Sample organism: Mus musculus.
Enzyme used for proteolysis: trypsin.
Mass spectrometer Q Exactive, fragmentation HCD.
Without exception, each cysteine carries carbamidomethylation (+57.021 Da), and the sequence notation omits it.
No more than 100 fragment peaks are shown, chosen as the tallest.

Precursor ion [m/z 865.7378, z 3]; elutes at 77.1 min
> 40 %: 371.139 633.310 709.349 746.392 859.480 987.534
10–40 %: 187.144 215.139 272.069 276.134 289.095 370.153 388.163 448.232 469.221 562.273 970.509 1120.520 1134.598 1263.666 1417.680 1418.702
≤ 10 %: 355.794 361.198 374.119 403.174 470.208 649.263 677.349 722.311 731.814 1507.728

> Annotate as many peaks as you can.
y2 +WR 361.198 | y3 +S 448.232 | y4 +N 562.273 | y5 +A 633.310 | y6 +L 746.392 | y7 +I 859.480 | y8 +Q 987.534 | y9 +F 1134.598 | y10 +E 1263.666 | y12 +DE 1507.728 | b2 +QC 289.095 | b3 +V 388.163 | y8-NH3 970.509 | b2-NH3 272.069 | b3-H2O 370.153 | b3-NH3 371.139 | b4-H2O 469.221 | b4-NH3 470.208 | b11-H2O 2+ 722.311 | internal FQ 276.134 | internal DEE 374.119 | internal CK[+114.0429] 403.174

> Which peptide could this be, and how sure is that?
- QCVVCK[+114.0429]QADEEFQILANSWR [99%]

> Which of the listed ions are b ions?
b2 and b3.

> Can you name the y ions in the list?
y2, y3, y4, y5, y6, y7, y8, y9, y10 and y12.